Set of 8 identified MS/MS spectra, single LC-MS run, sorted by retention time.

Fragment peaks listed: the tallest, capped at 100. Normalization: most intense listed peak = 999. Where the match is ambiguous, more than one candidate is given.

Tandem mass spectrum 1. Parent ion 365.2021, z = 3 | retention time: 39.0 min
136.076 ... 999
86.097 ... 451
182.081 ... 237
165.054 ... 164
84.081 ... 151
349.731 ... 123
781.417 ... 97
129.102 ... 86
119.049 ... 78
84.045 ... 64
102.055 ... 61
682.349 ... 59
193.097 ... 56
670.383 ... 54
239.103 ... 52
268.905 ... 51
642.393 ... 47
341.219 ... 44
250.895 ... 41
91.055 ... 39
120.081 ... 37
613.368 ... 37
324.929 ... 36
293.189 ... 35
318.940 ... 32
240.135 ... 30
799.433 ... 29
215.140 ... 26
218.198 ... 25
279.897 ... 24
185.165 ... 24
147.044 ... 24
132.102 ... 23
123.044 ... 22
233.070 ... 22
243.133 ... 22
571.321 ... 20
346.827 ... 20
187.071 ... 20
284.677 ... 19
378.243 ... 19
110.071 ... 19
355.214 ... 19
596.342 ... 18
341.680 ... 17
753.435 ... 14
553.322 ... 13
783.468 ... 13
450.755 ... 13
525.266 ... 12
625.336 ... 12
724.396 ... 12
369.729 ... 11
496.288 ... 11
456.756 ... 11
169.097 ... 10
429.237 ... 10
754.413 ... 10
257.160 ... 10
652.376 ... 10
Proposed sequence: KQKEVIEGY [98%]
PTMs: none; Protein match: Transforming acidic coiled-coil-containing protein 3 (TACC3, Q9Y6A5)
Fragment matches:
- 84.05: Imm-E-H2O
- 84.08: Imm-K-NH3
- 86.10: Imm-L/I
- 102.06: Imm-E
- 120.08: b2-H2O++
- 136.08: Imm-Y
- 182.08: y1
- 187.07: internal EG
- 215.14: internal IE-CO
- 239.10: y2
- 240.14: b2-NH3
- 243.13: internal IE
- 257.16: b2
- 355.21: b6-NH3++
- 456.76: b8++
- 496.29: b4-H2O
- 596.34: b5-NH3
- 613.37: b5

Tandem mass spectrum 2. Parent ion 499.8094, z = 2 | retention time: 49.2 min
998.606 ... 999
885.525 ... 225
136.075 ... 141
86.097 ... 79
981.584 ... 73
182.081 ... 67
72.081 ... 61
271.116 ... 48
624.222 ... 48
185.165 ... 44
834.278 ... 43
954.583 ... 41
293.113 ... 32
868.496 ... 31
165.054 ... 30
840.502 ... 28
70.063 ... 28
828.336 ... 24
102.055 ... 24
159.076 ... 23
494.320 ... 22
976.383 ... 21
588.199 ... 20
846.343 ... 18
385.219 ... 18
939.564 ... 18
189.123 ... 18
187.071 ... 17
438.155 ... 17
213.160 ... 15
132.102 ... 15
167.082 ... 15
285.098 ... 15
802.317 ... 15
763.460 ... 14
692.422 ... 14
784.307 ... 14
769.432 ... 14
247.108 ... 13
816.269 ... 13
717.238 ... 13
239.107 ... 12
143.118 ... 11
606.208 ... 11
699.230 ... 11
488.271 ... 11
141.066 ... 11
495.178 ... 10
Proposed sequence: RVRVPTTGI [90%]
PTMs: none
Fragment matches:
- 70.06: Imm-P
- 72.08: Imm-V
- 86.10: Imm-L/I
- 132.10: y1
- 189.12: y2
- 488.27: y5
- 494.32: b4-NH3
- 692.42: b6-NH3
- 998.61: p

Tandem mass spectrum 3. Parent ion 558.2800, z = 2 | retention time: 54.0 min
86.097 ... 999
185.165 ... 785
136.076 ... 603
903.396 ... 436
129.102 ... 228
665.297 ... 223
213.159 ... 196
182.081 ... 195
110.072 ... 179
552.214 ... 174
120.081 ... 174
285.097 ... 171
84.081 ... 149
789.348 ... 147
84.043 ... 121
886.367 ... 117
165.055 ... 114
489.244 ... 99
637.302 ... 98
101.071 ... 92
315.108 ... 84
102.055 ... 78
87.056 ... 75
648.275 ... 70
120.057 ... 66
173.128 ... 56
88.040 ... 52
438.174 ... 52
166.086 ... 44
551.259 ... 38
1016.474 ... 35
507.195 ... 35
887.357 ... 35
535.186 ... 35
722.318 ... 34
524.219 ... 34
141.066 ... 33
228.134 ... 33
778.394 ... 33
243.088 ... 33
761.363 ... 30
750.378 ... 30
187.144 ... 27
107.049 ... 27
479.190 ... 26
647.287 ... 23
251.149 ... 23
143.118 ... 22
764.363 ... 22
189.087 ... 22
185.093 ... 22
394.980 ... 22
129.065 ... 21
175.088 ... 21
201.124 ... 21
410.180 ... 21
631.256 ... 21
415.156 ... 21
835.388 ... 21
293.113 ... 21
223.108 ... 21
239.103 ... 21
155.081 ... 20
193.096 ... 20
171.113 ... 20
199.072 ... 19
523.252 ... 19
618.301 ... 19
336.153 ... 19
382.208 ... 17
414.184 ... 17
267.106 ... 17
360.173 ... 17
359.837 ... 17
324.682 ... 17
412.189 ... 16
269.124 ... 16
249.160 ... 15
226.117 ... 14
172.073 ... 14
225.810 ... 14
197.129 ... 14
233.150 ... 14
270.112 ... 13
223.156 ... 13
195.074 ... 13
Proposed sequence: VLNGNEHLGY [99%]
PTMs: none; Protein match: Serine-rich coiled-coil domain-containing protein 2 (CCSER2, Q9H7U1)
Fragment matches:
- 84.04: Imm-E-H2O
- 86.10: Imm-L/I
- 87.06: Imm-N
- 102.06: Imm-E
- 110.07: Imm-H
- 136.08: Imm-Y
- 143.12: internal LG-CO
- 171.11: internal LG
- 172.07: internal NG
- 182.08: y1
- 185.17: a2
- 213.16: b2
- 223.16: internal HL-CO
- 228.13: internal LN
- 239.10: y2
- 251.15: internal HL
- 267.11: internal EH
- 415.16: internal NGNE
- 438.17: internal GNEH
- 489.24: y4
- 764.36: b7
- 789.35: y7
- 886.37: y8-NH3
- 903.40: y8
- 1016.47: y9

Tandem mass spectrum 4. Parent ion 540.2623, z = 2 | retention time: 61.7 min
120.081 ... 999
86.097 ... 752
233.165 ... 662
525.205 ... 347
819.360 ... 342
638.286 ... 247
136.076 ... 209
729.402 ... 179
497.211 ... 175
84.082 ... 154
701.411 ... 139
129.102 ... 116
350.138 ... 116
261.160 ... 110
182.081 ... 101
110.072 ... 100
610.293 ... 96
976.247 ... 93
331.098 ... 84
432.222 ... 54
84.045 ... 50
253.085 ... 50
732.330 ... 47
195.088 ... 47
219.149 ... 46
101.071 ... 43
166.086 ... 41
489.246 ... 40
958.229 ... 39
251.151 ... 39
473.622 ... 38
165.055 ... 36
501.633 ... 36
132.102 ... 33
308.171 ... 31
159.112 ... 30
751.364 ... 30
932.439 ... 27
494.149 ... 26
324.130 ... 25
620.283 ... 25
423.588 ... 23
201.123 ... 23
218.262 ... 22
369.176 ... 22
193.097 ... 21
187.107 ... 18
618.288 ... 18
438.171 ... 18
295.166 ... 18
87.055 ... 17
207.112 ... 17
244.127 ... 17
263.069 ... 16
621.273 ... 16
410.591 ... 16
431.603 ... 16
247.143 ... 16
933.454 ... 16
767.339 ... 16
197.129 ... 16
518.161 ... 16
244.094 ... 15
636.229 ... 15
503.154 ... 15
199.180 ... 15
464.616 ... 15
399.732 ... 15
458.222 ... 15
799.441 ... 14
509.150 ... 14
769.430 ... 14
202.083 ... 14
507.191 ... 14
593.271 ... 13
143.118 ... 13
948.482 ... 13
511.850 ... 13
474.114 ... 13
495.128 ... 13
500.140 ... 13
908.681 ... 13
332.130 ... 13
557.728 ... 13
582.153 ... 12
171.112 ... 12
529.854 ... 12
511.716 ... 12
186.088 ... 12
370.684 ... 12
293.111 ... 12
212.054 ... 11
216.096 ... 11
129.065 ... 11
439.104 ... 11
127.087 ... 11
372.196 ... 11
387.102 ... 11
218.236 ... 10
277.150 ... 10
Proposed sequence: FLSNEGHIY [99%]
PTMs: none; Protein match: Replication protein A 32 kDa subunit (RPA2, P15927)
Fragment matches:
- 84.05: Imm-E-H2O
- 86.10: Imm-L/I
- 87.06: Imm-N
- 110.07: Imm-H
- 120.08: Imm-F
- 136.08: Imm-Y
- 182.08: y1
- 195.09: internal GH
- 201.12: internal LS
- 202.08: internal SN
- 216.10: internal NE-CO
- 233.17: a2
- 244.09: internal NE
- 251.15: internal HI
- 261.16: b2
- 295.17: y2
- 308.17: internal GHI
- 324.13: internal EGH
- 432.22: y3
- 438.17: internal NEGH
- 489.25: y4
- 618.29: y5
- 732.33: y6
- 767.34: b7-H2O
- 819.36: y7
- 932.44: y8

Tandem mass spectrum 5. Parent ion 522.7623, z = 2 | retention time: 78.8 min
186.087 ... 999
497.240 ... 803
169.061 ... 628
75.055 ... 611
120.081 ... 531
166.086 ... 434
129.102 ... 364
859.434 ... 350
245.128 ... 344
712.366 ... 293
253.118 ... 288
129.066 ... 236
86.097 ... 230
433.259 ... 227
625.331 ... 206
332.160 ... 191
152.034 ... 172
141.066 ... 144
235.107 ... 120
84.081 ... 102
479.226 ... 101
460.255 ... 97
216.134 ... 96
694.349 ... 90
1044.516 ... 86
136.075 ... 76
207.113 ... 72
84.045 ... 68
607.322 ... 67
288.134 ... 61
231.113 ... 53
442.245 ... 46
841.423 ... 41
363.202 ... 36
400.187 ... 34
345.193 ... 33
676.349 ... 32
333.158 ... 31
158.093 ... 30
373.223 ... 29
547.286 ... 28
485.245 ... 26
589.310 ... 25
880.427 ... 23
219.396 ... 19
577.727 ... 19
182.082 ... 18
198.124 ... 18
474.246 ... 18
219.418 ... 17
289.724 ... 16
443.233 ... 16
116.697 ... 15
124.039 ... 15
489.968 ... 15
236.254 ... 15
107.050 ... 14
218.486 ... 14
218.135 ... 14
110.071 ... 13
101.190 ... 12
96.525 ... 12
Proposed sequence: GQFSKPFSF [99%]
PTMs: none; Protein match: Nuclear pore complex protein Nup214 (NUP214, P35658)
Fragment matches:
- 84.05: Imm-Q-NH3
- 84.08: Imm-K-NH3
- 120.08: Imm-F
- 158.09: a2
- 166.09: y1
- 169.06: b2-NH3
- 186.09: b2
- 198.12: internal SK-H2O
- 216.13: internal SK
- 235.11: y2-H2O
- 245.13: internal PF
- 253.12: y2
- 332.16: internal PFS
- 333.16: b3
- 345.19: internal FSK-H2O
- 363.20: internal FSK
- 373.22: internal KPF
- 400.19: y3
- 460.26: internal FSKP
- 479.23: y4-H2O
- 485.25: y8-H2O++
- 497.24: y4
- 607.32: y5-H2O
- 625.33: y5
- 694.35: y6-H2O
- 712.37: y6
- 841.42: y7-H2O
- 859.43: y7
- 1044.52: p

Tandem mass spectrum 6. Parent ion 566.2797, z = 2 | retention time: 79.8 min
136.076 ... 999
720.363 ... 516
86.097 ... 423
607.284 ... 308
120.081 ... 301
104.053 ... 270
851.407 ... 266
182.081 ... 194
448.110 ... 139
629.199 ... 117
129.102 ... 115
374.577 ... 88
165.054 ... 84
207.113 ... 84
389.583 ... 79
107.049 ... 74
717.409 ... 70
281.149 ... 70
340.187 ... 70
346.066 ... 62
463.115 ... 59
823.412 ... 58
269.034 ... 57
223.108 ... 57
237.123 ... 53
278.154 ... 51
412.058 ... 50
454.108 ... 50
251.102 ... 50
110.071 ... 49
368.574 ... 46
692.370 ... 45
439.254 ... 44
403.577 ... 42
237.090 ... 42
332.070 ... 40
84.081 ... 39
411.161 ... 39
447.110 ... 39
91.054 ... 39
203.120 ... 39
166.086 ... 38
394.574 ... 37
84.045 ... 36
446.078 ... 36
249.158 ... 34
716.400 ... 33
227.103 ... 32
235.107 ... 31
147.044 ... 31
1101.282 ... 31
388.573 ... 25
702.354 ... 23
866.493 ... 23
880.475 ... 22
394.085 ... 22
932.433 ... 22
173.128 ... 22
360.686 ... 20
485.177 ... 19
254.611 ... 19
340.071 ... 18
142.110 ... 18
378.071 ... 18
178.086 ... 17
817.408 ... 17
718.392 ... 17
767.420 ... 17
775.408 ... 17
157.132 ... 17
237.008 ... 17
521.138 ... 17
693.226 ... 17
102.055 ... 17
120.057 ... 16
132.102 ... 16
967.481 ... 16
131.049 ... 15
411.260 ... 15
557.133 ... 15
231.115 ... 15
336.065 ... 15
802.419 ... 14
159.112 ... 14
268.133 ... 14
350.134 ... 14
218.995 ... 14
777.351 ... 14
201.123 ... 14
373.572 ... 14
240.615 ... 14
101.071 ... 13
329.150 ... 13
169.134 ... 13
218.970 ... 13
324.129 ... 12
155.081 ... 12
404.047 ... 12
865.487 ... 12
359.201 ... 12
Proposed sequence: HADSPVLMVY [99%]
PTMs: none; Protein match: Heterogeneous nuclear ribonucleoprotein L (HNRNPL, P14866)
Fragment matches:
- 86.10: Imm-L/I
- 104.05: Imm-M
- 110.07: Imm-H
- 136.08: Imm-Y
- 182.08: y1
- 203.12: internal MV-CO
- 231.12: internal MV
- 254.61: b5++
- 281.15: y2
- 324.13: b3
- 360.69: b7++
- 411.16: b4
- 607.28: b6
- 692.37: a7
- 702.35: b7-H2O
- 720.36: b7
- 823.41: a8
- 851.41: b8

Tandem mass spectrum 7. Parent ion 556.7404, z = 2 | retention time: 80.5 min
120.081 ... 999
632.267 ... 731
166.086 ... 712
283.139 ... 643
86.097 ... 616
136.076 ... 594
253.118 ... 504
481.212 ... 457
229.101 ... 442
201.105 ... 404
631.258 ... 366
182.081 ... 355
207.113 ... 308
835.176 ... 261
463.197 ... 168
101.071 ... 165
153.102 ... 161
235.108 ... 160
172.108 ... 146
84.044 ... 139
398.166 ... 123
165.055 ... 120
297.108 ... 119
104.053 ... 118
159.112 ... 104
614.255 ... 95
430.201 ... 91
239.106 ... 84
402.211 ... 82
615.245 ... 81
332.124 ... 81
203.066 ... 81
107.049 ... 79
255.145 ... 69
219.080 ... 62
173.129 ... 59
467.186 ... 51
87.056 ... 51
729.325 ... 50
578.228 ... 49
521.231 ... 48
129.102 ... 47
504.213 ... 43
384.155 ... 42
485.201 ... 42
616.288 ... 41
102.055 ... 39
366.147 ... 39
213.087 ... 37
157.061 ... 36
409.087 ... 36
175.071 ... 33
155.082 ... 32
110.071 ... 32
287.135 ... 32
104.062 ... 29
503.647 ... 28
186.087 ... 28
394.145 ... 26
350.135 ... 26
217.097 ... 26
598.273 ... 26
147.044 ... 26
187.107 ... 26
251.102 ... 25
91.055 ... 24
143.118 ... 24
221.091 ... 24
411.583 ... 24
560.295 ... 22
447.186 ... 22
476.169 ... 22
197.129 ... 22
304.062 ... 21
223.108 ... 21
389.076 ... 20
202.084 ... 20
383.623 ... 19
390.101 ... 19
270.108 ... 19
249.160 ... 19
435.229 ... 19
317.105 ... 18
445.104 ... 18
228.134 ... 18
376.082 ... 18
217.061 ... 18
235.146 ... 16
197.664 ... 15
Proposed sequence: FSDPGQPMSF [99%]
PTMs: none; Protein match: Nucleosome assembly protein 1-like 4 (NAP1L4, Q99733)
Fragment matches:
- 84.04: Imm-Q-NH3
- 101.07: Imm-Q
- 104.05: Imm-M
- 120.08: Imm-F
- 155.08: internal PG
- 166.09: y1
- 175.07: internal SD-CO
- 186.09: internal GQ
- 201.11: internal PM-CO
- 203.07: internal SD
- 207.11: a2
- 213.09: internal DP
- 217.10: b2-H2O
- 219.08: internal MS
- 229.10: internal PM
- 235.11: b2
- 253.12: y2
- 270.11: internal DPG
- 283.14: internal PGQ
- 332.12: b3-H2O
- 350.14: b3
- 366.15: y3-H2O
- 384.16: y3
- 398.17: internal DPGQ
- 447.19: b4
- 463.20: y4-H2O
- 481.21: y4
- 504.21: b5
- 614.26: b6-H2O
- 615.25: b6-NH3
- 632.27: b6
- 729.33: b7

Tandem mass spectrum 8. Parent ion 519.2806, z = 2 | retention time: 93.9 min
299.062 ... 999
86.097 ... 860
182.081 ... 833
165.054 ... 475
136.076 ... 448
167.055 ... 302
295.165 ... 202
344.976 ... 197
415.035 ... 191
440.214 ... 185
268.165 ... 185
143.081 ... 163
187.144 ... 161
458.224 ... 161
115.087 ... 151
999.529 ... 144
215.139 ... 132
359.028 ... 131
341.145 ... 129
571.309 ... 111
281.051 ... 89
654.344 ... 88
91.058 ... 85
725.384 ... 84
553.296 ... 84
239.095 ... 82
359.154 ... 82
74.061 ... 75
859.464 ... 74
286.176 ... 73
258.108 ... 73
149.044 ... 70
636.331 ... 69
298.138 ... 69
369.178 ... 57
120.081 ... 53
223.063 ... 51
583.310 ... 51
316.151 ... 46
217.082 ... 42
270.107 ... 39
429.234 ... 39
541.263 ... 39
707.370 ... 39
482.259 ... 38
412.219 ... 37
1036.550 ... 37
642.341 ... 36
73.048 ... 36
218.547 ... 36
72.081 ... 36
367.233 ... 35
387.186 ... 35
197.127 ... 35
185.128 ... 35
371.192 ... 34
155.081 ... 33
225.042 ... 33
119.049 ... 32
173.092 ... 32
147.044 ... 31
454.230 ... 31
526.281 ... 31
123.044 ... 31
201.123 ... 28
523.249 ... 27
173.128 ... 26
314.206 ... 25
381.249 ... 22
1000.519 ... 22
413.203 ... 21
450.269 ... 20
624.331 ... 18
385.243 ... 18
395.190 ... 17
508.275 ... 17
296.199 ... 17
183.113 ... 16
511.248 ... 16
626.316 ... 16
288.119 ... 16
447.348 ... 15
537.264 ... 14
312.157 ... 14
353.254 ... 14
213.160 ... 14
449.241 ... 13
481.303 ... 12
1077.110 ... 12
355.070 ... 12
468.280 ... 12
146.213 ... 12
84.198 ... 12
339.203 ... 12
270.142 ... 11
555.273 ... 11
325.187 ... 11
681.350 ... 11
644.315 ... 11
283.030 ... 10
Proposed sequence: AADTVLATLY [99%]
PTMs: none; Protein match: BTB/POZ domain-containing protein 3 (BTBD3, Q9Y2F9)
Fragment matches:
- 72.08: Imm-V
- 74.06: Imm-T
- 86.10: Imm-L/I
- 115.09: a2
- 136.08: Imm-Y
- 143.08: b2
- 155.08: internal AT-H2O
- 173.09: internal AT
- 173.13: internal TV-CO
- 182.08: y1
- 183.11: internal TV-H2O
- 185.13: internal LA
- 187.14: internal TL-CO
- 197.13: internal TL-H2O
- 201.12: internal TV
- 213.16: internal VL
- 215.14: internal TL
- 217.08: internal DT
- 258.11: b3
- 268.17: internal LAT-H2O
- 270.11: internal ADT-H2O
- 286.18: internal LAT
- 288.12: internal ADT
- 295.17: y2
- 298.14: internal DTV-H2O
- 314.21: internal TVL
- 316.15: internal DTV
- 341.15: b4-H2O
- 359.15: b4
- 385.24: internal TVLA
- 387.19: internal ADTV
- 429.23: internal DTVL
- 440.21: b5-H2O
- 449.24: y4-H2O
- 458.22: b5
- 553.30: b6-H2O
- 571.31: b6
- 624.33: b7-H2O
- 642.34: b7
- 725.38: b8-H2O

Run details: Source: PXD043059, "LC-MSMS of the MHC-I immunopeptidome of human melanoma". The sample under study is from Homo sapiens. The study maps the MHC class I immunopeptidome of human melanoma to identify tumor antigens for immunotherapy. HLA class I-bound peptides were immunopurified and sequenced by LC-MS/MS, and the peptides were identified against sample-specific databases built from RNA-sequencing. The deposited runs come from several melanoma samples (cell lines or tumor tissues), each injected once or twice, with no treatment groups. Conditions of this sample: extract: MHC class I immunoprecipitated peptides. The peptides were analyzed without enzymatic digestion. Mass spectrometer used: orbitrap.